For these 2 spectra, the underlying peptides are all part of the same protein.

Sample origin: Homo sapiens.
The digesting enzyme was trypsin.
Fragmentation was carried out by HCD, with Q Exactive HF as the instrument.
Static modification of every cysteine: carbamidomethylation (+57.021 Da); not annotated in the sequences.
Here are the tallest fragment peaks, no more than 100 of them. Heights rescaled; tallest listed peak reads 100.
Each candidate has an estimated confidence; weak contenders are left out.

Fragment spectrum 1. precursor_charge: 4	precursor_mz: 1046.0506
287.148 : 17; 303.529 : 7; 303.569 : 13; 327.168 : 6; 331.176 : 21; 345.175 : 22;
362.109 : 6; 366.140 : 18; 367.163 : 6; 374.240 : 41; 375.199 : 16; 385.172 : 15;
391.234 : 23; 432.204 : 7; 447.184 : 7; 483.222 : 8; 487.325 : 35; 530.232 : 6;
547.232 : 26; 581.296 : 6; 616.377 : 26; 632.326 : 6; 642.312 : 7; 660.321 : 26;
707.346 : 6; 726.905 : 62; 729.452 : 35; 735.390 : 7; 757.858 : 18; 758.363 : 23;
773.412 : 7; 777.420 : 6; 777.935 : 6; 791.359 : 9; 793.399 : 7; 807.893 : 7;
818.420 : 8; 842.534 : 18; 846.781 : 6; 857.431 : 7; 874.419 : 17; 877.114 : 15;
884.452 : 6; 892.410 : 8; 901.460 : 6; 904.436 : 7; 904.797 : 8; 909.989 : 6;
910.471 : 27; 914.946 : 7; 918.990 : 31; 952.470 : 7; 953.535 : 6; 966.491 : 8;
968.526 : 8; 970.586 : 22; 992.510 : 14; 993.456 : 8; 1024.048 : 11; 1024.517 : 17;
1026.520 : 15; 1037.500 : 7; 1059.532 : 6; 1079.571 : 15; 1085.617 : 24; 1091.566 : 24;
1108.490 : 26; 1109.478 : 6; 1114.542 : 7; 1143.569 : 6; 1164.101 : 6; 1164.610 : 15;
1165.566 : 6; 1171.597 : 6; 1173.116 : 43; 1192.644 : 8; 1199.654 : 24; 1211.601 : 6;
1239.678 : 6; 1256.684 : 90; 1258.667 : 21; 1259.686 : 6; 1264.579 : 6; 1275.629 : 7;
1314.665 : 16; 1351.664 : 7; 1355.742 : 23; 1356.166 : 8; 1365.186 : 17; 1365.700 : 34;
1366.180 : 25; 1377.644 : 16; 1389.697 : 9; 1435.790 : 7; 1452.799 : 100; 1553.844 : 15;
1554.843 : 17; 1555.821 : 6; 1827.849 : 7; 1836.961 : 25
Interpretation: SKESDIMTTN[Deamidated]GVIHVVDKLLYPADTPVGNDQLLEILNK [0.98]
Peak annotations: 374.24 y(3), 487.33 y(4), 616.38 y(5), 729.45 y(6), 842.53 y(7), 970.59 y(8), 1085.62 y(9), 1199.65 y(10), 1256.68 y(11), 1355.74 y(12), 1452.80 y(13), 726.91 y(13)++, 1553.84 y(14), 777.42 y(14)++, 1836.96 y(17), 918.99 y(17)++, 345.18 b(3), 432.20 b(4), 547.23 b(5), 660.32 b(6), 791.36 b(7), 892.41 b(8), 993.46 b(9), 1108.49 b(10), 1264.58 b(12), 1377.64 b(13), 757.86 b(14)++, 1827.85 b(17), 1091.57 b(20)++, 1173.12 b(21)++, 1314.67 b(24)++, 1365.19 b(25)++, 910.47 b(25)+++, 1239.68 y(11)-NH3, 1435.79 y(13)-NH3, 909.99 y(17)-H2O++, 327.17 b(3)-H2O, 642.31 b(6)-H2O, 1026.52 b(19)-NH3++, 1164.10 b(21)-H2O++, 1164.61 b(21)-NH3++, 1356.17 b(25)-H2O++, 632.33 a(6), 385.17 internal PADT, 447.18 internal YPAD, 483.22 internal PVGND, 581.30 internal PADTPV, 758.36 b(14)++ isotope, 1554.84 y(14) isotope

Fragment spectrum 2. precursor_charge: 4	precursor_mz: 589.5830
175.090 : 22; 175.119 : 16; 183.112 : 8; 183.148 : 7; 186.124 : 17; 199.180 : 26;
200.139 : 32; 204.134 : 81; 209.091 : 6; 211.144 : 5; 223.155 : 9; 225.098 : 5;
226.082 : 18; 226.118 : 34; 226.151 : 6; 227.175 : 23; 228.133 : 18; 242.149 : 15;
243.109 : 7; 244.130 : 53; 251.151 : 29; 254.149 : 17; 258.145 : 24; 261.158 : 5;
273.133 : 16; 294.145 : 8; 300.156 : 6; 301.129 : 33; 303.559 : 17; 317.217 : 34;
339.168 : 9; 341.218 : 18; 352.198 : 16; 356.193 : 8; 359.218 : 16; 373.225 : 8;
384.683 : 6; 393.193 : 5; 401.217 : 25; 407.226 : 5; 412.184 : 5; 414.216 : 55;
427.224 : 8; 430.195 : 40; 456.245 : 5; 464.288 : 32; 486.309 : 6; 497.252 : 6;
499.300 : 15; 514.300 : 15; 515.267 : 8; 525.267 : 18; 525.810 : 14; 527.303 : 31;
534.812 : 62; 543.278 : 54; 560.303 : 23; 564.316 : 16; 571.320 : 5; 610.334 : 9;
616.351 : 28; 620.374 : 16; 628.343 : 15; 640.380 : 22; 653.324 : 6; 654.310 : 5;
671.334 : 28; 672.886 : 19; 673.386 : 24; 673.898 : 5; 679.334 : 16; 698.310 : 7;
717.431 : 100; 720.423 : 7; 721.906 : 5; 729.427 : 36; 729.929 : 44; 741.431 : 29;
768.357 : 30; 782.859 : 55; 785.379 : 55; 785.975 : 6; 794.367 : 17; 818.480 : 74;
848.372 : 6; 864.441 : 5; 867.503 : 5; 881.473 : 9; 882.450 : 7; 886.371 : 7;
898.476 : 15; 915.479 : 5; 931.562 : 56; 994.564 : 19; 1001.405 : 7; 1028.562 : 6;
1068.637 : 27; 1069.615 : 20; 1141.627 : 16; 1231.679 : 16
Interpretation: DKN[Deamidated]ALQNIILYHLTPGVFIGK [0.95]
Peak annotations: 204.13 y(2), 317.22 y(3), 464.29 y(4), 620.37 y(6), 717.43 y(7), 359.22 y(7)++, 818.48 y(8), 931.56 y(9), 1068.64 y(10), 534.81 y(10)++, 1231.68 y(11), 616.35 y(11)++, 672.89 y(12)++, 729.43 y(13)++, 785.98 y(14)++, 244.13 b(2), 430.20 b(4), 543.28 b(5), 671.33 b(6), 785.38 b(7), 393.19 b(7)++, 898.48 b(8), 186.12 y(2)-H2O, 525.81 y(10)-H2O++, 720.42 y(13)-H2O++, 226.12 b(2)-H2O, 412.18 b(4)-H2O, 525.27 b(5)-H2O, 653.32 b(6)-H2O, 654.31 b(6)-NH3, 768.36 b(7)-NH3, 384.68 b(7)-NH3++, 199.18 internal II-CO, 200.14 internal NI-CO, 223.16 internal HL-CO, 227.18 internal II, 228.13 internal NI, 242.15 internal LQ, 243.11 internal QN, 251.15 internal HL, 254.15 internal PGV, 261.16 internal FI, 273.13 internal YH-CO, 300.16 internal N[Deamidated]AL, 301.13 internal YH, 341.22 internal NII, 352.20 internal HLT, 356.19 internal LQN, 401.22 internal PGVF, 414.22 internal LYH, 514.30 internal PGVFI, 571.32 internal PGVFIG, 673.39 y(12)++ isotope, 729.93 y(13)++ isotope

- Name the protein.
  Periostin (POSTN, Q15063).

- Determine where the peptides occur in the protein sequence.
  DKNALQNIILYHLTPGVFIGK (555-575), SKESDIMTTNGVIHVVDKLLYPADTPVGNDQLLEILNK (609-646).

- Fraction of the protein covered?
  7%, that is 59 of 836 residues.